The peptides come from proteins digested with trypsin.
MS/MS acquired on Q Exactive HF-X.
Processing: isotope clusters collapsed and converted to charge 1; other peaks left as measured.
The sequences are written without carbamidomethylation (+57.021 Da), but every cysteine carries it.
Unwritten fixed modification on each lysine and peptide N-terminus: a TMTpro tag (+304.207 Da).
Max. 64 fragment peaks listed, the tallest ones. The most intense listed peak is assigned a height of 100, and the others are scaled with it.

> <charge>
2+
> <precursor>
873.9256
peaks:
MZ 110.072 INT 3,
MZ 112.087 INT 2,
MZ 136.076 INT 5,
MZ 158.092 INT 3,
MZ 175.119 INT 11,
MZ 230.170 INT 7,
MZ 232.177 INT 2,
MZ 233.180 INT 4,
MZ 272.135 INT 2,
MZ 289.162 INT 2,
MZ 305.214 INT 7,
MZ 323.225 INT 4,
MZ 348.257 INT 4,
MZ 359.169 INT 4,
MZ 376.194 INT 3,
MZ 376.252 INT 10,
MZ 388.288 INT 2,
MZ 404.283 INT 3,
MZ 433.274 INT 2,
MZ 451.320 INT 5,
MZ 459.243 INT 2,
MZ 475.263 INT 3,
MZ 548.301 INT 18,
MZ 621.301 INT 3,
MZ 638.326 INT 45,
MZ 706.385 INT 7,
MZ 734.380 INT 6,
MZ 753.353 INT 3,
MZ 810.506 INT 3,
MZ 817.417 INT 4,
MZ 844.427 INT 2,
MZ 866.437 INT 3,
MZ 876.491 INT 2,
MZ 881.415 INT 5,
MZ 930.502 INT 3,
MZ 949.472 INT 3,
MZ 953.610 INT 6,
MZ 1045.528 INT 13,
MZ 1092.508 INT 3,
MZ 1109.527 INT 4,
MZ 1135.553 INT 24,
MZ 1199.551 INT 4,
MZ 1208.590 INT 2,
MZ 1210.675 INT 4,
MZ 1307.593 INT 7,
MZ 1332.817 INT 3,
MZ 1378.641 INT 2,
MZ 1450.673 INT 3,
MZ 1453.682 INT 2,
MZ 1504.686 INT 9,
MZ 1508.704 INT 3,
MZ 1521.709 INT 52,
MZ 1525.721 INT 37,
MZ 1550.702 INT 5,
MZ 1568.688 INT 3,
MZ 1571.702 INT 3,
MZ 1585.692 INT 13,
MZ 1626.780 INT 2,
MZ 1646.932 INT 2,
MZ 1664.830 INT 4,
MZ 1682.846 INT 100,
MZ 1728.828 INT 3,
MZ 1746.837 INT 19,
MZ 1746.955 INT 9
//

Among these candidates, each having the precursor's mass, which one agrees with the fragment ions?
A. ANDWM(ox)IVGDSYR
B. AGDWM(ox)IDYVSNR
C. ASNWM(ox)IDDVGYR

Candidate B, AGDWM(ox)IDYVSNR. Matches (b and y ions) = 2 for A, 14 for B and 2 for C.

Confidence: near certain
Assigned peaks: [(638.326, "y5"), (1135.553, "y9-CH4SO"), (1746.837, "p"), (548.301, "b3"), (1045.528, "b7-CH4SO"), (175.119, "y1"), (376.252, "b1"), (305.214, "intact tag"), (706.385, "a4"), (734.380, "b4"), (881.415, "b5"), (136.076, "imm. Y"), (1199.551, "y9"), (817.417, "b5-CH4SO"), (1109.527, "b7"), (359.169, "y3-NH3"), (348.257, "a1"), (866.437, "y7"), (376.194, "y3"), (753.353, "y6"), (930.502, "b6-CH4SO"), (621.301, "y5-NH3"), (158.092, "y1-NH3"), (949.472, "y8-CH4SO"), (475.263, "y4"), (1208.590, "b8-CH4SO"), (272.135, "y2-NH3"), (289.162, "y2"), (433.274, "b2"), (112.087, "imm. R-NH3")]